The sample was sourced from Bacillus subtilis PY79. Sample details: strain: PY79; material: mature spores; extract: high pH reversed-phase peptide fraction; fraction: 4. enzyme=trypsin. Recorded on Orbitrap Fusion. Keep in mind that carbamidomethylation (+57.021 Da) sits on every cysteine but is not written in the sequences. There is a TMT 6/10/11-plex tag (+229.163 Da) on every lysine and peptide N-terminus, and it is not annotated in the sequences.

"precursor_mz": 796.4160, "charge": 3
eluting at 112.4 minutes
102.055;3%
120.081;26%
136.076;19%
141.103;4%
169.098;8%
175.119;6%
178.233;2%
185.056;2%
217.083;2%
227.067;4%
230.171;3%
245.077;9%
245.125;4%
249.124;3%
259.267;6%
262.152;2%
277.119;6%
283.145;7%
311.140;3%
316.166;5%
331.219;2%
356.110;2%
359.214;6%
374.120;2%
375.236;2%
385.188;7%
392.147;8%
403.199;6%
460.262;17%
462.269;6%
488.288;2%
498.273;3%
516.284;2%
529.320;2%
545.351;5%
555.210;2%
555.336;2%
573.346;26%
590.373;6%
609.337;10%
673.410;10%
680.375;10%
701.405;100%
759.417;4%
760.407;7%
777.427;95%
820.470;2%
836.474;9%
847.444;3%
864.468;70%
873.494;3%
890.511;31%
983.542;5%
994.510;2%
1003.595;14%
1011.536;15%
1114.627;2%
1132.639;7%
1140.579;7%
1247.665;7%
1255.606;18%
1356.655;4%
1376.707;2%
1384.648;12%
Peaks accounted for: 175.12 -> y1+ +R | 262.15 -> y2+ +S | 375.24 -> y3+ +I | 462.27 -> y4+ +S | 609.34 -> y5+ +F | 680.38 -> y6+ +A | 777.43 -> y7+ +P | 890.51 -> y8+ +L | 1003.60 -> y9+ +I | 1132.64 -> y10+ +E | 1247.67 -> y11+ +D | 1376.71 -> y12+ +E | 359.21 -> b1+ +E | 460.26 -> b2+ +T | 573.35 -> b3+ +L | 701.41 -> b4+ +Q | 864.47 -> b5+ +Y | 1011.54 -> b6+ +F | 1140.58 -> b7+ +E | 1255.61 -> b8+ +D | 1384.65 -> b9+ +E | 245.13 -> y2-NH3+ | 759.42 -> y7-H2O+ | 760.41 -> y7-NH3+ | 1114.63 -> y10-H2O+ | 555.34 -> b3-H2O+ | 847.44 -> b5-NH3+ | 994.51 -> b6-NH3+ | 331.22 -> a1+ | 545.35 -> a3+ | 673.41 -> a4+ | 836.47 -> a5+ | 983.54 -> a6+ | 1356.66 -> a9+ | 141.10 -> internal PA-CO | 169.10 -> internal PA | 217.08 -> internal ED-CO | 227.07 -> internal ED-H2O | 245.08 -> internal ED | 249.12 -> internal FE-CO | 277.12 -> internal FE | 283.15 -> internal YF-CO | 311.14 -> internal YF | 316.17 -> internal PAF | 356.11 -> internal EDE-H2O | 374.12 -> internal EDE | 392.15 -> internal FED | 403.20 -> internal PAFS | 516.28 -> internal PAFSI | 555.21 -> internal YFED | 102.06 -> imm E | 120.08 -> imm F | 136.08 -> imm Y | 230.17 -> tag ion
Candidate sequences: {"ETLQYFEDEILPAFSISR": "firm"}
Modified residues: only the fixed ones | Monoisotopic mass: 2386.2259 Da | Mass error: +0.1 ppm | Share of listed intensity explained: 95% | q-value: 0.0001 | Protein match: Putative sporulation hydrolase CotR (cotR, O06996) | Protein positions: 61-78 | Observed mass: 2386.226 Da